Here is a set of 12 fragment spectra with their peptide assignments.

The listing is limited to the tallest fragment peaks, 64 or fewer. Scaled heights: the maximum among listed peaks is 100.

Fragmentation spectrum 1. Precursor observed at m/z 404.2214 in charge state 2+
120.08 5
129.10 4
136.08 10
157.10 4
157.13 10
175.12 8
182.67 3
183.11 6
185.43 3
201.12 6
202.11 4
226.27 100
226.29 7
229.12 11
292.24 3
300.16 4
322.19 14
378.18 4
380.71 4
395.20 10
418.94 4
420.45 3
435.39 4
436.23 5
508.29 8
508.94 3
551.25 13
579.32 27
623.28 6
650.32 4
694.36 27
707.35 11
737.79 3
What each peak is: 136.08 = Imm-Y, 175.12 = y1, 201.12 = a2, 229.12 = b2, 300.16 = b3, 378.18 = y3-NH3, 395.20 = y3, 508.29 = y4, 579.32 = y5, 694.36 = y6
Suggested sequence: LDALYGR
Certainty: 99%
Calculated mass: 806.4287 Da; Protein match: Uncharacterized protein (CHLRE_18g749797v5, A0A2K3CNK3); Residues whose order the peaks leave open: Y5-G6

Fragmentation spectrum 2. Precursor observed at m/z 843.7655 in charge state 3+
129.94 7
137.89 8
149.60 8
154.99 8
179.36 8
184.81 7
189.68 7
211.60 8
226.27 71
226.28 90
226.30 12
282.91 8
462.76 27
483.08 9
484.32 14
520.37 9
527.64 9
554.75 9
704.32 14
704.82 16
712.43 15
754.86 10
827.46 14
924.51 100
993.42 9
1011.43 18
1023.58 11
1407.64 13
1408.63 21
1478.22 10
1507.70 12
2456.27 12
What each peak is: 462.76 = y8++, 484.32 = y4, 554.75 = b11++, 704.32 = b14++, 704.82 = b14++ 13C, 712.43 = y6, 827.46 = y7, 924.51 = y8, 993.42 = b10-H2O, 1011.43 = b10, 1023.58 = y9, 1407.64 = b14, 1408.63 = b14 13C
Suggested sequence: DSTGLHVGEDPLEGVVPDEVPLVR
Certainty: 90%
Calculated mass: 2528.2758 Da; Protein match: Mur ligase central domain-containing protein (CHLRE_12g519900v5, A0A2K3D404); Residues whose order the peaks leave open: D1-D10, L12-G14, E19-V20, P21-R24

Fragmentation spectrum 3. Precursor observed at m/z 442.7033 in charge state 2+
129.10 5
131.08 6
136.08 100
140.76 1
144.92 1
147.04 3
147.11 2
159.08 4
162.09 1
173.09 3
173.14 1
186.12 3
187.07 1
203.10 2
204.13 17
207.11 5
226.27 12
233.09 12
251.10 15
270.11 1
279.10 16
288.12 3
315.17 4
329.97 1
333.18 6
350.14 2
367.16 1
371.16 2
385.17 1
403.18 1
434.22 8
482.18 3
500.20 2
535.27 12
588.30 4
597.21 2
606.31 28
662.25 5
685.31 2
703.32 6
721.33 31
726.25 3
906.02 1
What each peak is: 129.10 = y1-H2O, 136.08 = Imm-Y, 147.11 = y1, 159.08 = int DA-CO, 173.09 = int AT, 186.12 = y2-H2O, 187.07 = int DA, 203.10 = int TT, 204.13 = y2, 251.10 = a2, 270.11 = int DAT-H2O, 279.10 = b2, 288.12 = int DAT, 315.17 = y3-H2O, 333.18 = y3, 350.14 = b3, 403.18 = int ATTE, 434.22 = y4, 535.27 = y5, 588.30 = y6-H2O, 606.31 = y6, 703.32 = y7-H2O, 721.33 = y7
Suggested sequence: YDATTEGK
Certainty: 99%
Calculated mass: 883.3923 Da; Protein match: Fructose-bisphosphate aldolase 1, chloroplastic (ALDCHL, Q42690); Residues whose order the peaks leave open: none

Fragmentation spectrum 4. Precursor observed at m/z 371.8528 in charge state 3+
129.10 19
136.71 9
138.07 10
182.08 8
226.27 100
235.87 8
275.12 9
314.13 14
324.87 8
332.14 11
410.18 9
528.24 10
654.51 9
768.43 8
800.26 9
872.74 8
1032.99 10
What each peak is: 138.07 = b2++, 275.12 = b2, 528.24 = y4
Suggested sequence: HHTPLHKDE
Certainty: 90%
Calculated mass: 1112.5363 Da; Protein match: Uncharacterized protein (CHLRE_09g388200v5, A8IZK3); Residues whose order the peaks leave open: T3-L5, H6-E9

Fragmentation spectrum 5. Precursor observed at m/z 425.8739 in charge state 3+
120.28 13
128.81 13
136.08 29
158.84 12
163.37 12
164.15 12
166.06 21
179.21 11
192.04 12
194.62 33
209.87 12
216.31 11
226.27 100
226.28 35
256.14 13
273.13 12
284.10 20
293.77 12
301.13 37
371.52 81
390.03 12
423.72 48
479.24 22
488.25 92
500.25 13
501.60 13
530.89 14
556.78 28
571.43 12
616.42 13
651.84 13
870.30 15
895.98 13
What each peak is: 136.08 = Imm-Y, 194.62 = y3++, 273.13 = a2, 301.13 = b2, 371.52 = y9+++, 423.72 = y7++, 479.24 = y8-H2O++, 488.25 = y8++, 500.25 = y4-NH3, 556.78 = y9++
Suggested sequence: YHESELEGRR
Certainty: 90%
Calculated mass: 1274.6004 Da; Protein match: Gbp1p (GBP1, Q39568); Residues whose order the peaks leave open: S4-E7, G8-R10

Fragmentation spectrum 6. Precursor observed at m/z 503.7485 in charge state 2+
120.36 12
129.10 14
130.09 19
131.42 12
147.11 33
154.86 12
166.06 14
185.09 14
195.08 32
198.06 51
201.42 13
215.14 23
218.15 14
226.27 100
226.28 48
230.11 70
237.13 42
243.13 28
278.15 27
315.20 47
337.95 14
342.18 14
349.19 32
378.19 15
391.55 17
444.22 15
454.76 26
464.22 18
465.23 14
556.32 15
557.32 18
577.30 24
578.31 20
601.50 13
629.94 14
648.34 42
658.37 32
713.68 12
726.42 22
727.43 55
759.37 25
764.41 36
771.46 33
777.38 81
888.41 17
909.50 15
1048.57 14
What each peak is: 129.10 = y1-H2O, 130.09 = y1-NH3, 147.11 = y1, 230.11 = b2, 278.15 = y2, 349.19 = y3, 444.22 = y8-H2O++, 464.22 = y4, 577.30 = y5, 648.34 = y6, 759.37 = y7-H2O, 777.38 = y7, 888.41 = y8-NH3
Suggested sequence: TQEALDAMK
Certainty: 99%
Calculated mass: 1005.4801 Da; Protein match: Glucose-1-phosphate adenylyltransferase (CHLRE_13g567950v5, A0A2K3CZF3); Residues whose order the peaks leave open: T1-Q2

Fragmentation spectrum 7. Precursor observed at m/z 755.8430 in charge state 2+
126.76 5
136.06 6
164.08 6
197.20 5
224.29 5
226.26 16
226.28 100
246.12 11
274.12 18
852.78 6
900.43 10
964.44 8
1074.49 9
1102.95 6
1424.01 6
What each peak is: 246.12 = a2, 274.12 = b2, 900.43 = b8, 964.44 = y8
Suggested sequence: SWVSSPQQAM(+15.99)AM(+15.99)R
Certainty: 90%
Calculated mass: 1509.6704 Da; Protein match: UDP-3-O-acyl-N-acetylglucosamine deacetylase (CHLRE_16g653350v5, A0A2K3CSZ9); Residues whose order the peaks leave open: S1-W2, V3-S5, P6-Q8, A9-R13

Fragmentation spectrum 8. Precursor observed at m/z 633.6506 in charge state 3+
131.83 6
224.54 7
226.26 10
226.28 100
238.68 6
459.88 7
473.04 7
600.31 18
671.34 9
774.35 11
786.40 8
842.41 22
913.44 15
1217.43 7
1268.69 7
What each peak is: 600.31 = y5, 671.34 = y6, 774.35 = b9, 842.41 = y8, 913.44 = y9
Suggested sequence: AAAM(+15.99)GALGDLVAGNAPAQER
Certainty: 90%
Calculated mass: 1897.9316 Da; Protein match: Uncharacterized protein (CHLRE_06g271950v5, A0A2K3DNG6); Residues whose order the peaks leave open: A1-D9, L10-V11, G13-N14, P16-R20

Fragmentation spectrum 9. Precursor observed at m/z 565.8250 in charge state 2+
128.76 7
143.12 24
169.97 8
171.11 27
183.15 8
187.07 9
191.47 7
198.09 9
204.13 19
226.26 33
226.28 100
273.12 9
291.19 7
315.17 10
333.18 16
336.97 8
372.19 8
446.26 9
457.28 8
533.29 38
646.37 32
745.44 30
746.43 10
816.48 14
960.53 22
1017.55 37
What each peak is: 143.12 = a2, 171.11 = b2, 204.13 = y2, 315.17 = b4, 745.44 = y7, 816.48 = y8, 960.53 = y10
Suggested sequence: AVGSAARRTGGK
Certainty: 90%
Calculated mass: 1129.6316 Da; Protein match: Kinesin-like protein FLA10 (FLA10, P46869); Residues whose order the peaks leave open: A1-V2, G3-S4, A6-G10, G11-K12

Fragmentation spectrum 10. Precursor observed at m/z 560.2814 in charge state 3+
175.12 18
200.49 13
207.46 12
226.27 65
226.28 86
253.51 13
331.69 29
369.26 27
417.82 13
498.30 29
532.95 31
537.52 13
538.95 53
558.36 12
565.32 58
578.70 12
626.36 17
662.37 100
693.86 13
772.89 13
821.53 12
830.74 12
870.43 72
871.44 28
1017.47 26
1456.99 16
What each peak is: 175.12 = y1, 331.69 = y6++, 369.26 = b3, 498.30 = b4, 538.95 = prec-CH4SO+++, 565.32 = y5, 626.36 = b5, 662.37 = y6, 870.43 = b7, 1017.47 = b8
Suggested sequence: RIVEQEDM(+15.99)PPVGHR
Certainty: 99%
Calculated mass: 1677.8257 Da; Protein match: RNA helicase (CHLRE_10g427700v5, A0A2K3D9L7); Residues whose order the peaks leave open: R1-V3, E6-D7, P10-H13

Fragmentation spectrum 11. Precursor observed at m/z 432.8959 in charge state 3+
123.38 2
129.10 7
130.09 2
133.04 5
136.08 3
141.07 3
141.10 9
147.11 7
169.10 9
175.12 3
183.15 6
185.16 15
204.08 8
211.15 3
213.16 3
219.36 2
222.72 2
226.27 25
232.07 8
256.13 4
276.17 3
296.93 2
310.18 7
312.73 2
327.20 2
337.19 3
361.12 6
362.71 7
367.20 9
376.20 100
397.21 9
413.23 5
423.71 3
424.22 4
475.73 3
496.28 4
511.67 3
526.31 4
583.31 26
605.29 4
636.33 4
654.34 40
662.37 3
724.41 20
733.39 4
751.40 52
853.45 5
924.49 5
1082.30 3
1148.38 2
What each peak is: 133.04 = Imm-C(cam), 175.12 = y1, 185.16 = a2, 213.16 = b2, 276.17 = y2, 362.71 = y6++, 413.23 = y3, 526.31 = y4, 724.41 = y6, 853.45 = y7, 924.49 = y8
Suggested sequence: LVC(+57.02)AEPTLHTR
Certainty: 90%
Calculated mass: 1295.6656 Da; Protein match: RNA 3'-terminal-phosphate cyclase (ATP) (CHLRE_01g053288v5, A0A2K3E872); Residues whose order the peaks leave open: L1-V2, P6-T7

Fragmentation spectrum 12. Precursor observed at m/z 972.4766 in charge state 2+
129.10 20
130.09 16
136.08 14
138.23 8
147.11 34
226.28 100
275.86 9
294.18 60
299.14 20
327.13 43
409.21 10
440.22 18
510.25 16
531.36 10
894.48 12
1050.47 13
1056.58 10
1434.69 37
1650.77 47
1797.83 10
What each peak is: 129.10 = y1-H2O, 130.09 = y1-NH3, 136.08 = Imm-Y, 147.11 = y1, 294.18 = y2, 299.14 = a2, 327.13 = b2, 409.21 = y3, 440.22 = b3, 510.25 = y4, 894.48 = b7, 1050.47 = y9, 1434.69 = b12, 1650.77 = b14, 1797.83 = b15
Suggested sequence: YYLLANRPEQADTDFK
Certainty: 90%
Calculated mass: 1942.9425 Da; Protein match: methionine--tRNA ligase (CHLRE_02g087950v5, A0A2K3E124); Residues whose order the peaks leave open: L4-R7, P8-D12

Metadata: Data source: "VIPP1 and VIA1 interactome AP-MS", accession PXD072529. Species listed for the study: Synechocystis sp. PCC 6803 and Chlamydomonas reinhardtii. The sample: extract: co-immunoprecipitation eluate, in-gel trypsin digest. Proteolysis: trypsin. The method of fragmentation was HCD.